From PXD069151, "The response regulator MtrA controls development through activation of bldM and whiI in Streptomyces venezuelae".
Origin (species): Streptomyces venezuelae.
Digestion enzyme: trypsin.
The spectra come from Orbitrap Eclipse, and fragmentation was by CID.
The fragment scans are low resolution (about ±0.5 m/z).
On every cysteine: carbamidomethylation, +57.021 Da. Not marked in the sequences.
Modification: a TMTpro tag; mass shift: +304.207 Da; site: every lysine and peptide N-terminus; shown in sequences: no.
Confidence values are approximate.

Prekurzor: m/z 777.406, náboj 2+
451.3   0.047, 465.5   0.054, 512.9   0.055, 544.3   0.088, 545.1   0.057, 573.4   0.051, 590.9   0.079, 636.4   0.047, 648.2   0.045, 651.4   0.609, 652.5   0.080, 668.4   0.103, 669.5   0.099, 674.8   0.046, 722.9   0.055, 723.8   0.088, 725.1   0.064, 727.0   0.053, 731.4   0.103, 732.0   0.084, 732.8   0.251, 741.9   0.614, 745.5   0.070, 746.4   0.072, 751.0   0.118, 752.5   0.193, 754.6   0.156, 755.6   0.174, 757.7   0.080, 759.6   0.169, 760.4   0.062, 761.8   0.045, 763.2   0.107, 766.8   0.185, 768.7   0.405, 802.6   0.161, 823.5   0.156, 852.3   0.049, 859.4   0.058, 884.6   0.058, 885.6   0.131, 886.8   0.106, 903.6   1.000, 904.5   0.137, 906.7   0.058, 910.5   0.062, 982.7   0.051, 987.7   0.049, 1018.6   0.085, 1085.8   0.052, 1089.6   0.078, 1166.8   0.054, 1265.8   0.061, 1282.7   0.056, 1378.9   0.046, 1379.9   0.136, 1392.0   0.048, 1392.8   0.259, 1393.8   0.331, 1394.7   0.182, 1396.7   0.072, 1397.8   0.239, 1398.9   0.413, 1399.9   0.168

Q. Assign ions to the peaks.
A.
802.6	y7
903.6	y8 +T
1018.6	y9 +D
1089.6	y10 +A
465.5	b1 +C
651.4	b3 +AD
752.5	b4 +T
906.7	b6 +PG
1166.8	b8 +FI
1265.8	b9 +V
1379.9	b10 +N
885.6	y8-H2O
768.7	precursor-H2O++
652.5	b3 M+1
904.5	y8 M+1

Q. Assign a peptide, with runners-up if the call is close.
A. CADTPGFIVNR [99%]

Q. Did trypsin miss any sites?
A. No missed sites.